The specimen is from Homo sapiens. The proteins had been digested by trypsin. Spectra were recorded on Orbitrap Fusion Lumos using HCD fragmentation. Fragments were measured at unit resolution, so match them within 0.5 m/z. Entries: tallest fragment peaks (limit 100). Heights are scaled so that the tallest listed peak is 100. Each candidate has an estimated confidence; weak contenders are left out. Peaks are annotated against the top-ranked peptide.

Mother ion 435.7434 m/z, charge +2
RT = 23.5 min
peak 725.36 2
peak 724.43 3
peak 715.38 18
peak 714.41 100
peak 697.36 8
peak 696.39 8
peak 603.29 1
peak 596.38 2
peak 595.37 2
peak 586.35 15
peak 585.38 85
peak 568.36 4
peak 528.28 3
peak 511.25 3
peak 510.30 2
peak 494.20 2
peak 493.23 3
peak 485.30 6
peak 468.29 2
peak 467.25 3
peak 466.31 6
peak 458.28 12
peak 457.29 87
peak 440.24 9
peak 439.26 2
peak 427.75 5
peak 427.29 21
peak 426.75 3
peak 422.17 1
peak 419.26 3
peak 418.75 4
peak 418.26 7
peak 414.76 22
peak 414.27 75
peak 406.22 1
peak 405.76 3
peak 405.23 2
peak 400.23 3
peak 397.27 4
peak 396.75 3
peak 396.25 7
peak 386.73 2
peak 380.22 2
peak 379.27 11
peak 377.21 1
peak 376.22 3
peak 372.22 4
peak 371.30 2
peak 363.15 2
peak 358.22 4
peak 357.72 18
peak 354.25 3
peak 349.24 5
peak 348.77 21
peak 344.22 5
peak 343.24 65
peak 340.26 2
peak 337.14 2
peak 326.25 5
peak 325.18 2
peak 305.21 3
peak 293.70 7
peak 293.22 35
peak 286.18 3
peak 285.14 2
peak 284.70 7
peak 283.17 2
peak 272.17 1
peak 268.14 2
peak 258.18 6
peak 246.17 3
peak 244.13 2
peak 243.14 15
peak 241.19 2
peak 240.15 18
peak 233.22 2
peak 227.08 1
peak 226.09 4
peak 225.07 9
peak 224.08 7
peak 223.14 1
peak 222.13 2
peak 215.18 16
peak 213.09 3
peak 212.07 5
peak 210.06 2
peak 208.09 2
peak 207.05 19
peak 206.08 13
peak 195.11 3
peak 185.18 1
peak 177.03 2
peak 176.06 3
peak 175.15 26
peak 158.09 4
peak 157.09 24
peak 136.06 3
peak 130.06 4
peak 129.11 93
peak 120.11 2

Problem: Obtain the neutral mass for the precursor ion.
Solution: 869.472 Da, obtained as 2 × (m/z − 1.00728).

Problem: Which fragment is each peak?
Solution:
175.15 y1
246.17 y2
343.24 y3
457.29 y4
585.38 y5
293.22 y5^2
714.41 y6
357.72 y6^2
157.09 b1
286.18 b2
414.27 b3
528.28 b4
326.25 y3-NH3
440.24 y4-NH3
568.36 y5-NH3
396.25 b3-H2O
510.30 b4-H2O
511.25 b4-NH3
129.11 a1
258.18 a2
348.77 b6^2 or y6-H2O^2
458.28 y4 13C
586.35 y5 13C
715.38 y6 13C

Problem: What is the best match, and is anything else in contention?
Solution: [Carbamyl]-IEKNPAR
Confidence in the match: 90%

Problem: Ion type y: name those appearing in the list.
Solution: y1, y2, y3, y4, y5 and y6.

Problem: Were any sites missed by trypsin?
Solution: Yes, 1; the enzyme did not cut after K3.

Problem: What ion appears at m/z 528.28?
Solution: Ion: b4. m/z: 528.28. Corresponds to the first 4 residues (IEKN), charge 1+.

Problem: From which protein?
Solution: Paraspeckle component 1 (PSPC1, Q8WXF1), residues 12 to 18.